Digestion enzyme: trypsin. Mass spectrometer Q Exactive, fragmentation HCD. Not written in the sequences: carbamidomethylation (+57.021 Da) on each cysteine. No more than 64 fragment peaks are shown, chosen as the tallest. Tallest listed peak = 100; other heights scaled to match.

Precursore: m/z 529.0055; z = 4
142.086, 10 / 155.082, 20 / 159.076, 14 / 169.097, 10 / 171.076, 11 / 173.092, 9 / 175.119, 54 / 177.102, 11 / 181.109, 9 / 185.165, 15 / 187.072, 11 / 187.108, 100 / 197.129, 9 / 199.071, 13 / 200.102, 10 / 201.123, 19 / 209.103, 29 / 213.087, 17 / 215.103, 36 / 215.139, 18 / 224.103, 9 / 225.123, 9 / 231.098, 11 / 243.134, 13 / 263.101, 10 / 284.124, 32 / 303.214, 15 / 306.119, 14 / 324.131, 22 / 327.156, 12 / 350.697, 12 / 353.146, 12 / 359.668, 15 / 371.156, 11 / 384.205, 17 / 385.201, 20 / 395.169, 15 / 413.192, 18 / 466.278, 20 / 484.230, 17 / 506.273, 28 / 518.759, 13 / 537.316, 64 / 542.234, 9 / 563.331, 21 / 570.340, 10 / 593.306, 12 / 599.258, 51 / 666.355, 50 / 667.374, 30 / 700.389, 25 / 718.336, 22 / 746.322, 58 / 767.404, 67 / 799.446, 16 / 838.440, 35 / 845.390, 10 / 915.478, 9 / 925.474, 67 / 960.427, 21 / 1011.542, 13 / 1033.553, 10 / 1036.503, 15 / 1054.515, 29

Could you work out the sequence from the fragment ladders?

Precursor m/z 529.0055, charge 4+, neutral mass 2111.993 Da.

Start at 19.018 (water plus a proton) and follow the y series from the C-terminus:
y1 175.119: +156.101 = R
y2 303.214: +128.095 = K
y3 466.278: +163.064 = Y
y4 537.316: +71.038 = A
y5 666.355: +129.039 = E
y6 767.404: +101.049 = T
y7 838.440: +71.036 = A
y8 925.474: +87.034 = S
y9 1054.515: +129.041 = E
Intact peptide (MH+) less the final y ion: 1058.49 = a stretch of undetermined residues

Start at 1.007 (a proton) and follow the b series from the N-terminus:
b? 413.192: +412.185 = a stretch of undetermined residues
b? 484.230: +71.038 = A
b? 599.258: +115.028 = D
b? 746.322: +147.064 = F
b? 845.390: +99.068 = V
b? 960.427: +115.037 = D

Between the cleavages of b 960.427 and y 1054.515, by the precursor mass: 99.07 = V

Together the steps give (412.185 Da)ADFVDVESATEAYKR, with each open stretch written as its mass.

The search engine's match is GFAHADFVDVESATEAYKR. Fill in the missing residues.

412.185 Da is GFAH, whose residues add up to 412.186.
The whole peptide comes to 2111.991 Da, against 2111.993 measured.

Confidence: 0.99
Peak identities: 155.08 -> internal-AT-H2O; 159.08 -> internal-SA; 173.09 -> internal-AT; 175.12 -> y1; 177.10 -> a2; 181.11 -> internal-AH-CO; 187.07 -> internal-AD; 187.11 -> internal-VD-CO; 209.10 -> internal-AH; 213.09 -> internal-TE-H2O; 215.10 -> internal-VD; 231.10 -> internal-TE; 263.10 -> internal-DF; 303.21 -> y2; 324.13 -> internal-HAD; 384.21 -> y6²⁺; 385.20 -> y10³⁺; 395.17 -> internal-AHAD; 413.19 -> b4; 466.28 -> y3; 484.23 -> b5; 518.76 -> y9-H2O²⁺; 537.32 -> y4; 599.26 -> b6; 666.36 -> y5; 746.32 -> b7; 767.40 -> y6; 838.44 -> y7; 845.39 -> b8; 925.47 -> y8; 960.43 -> b9; 1036.50 -> y9-H2O; 1054.52 -> y9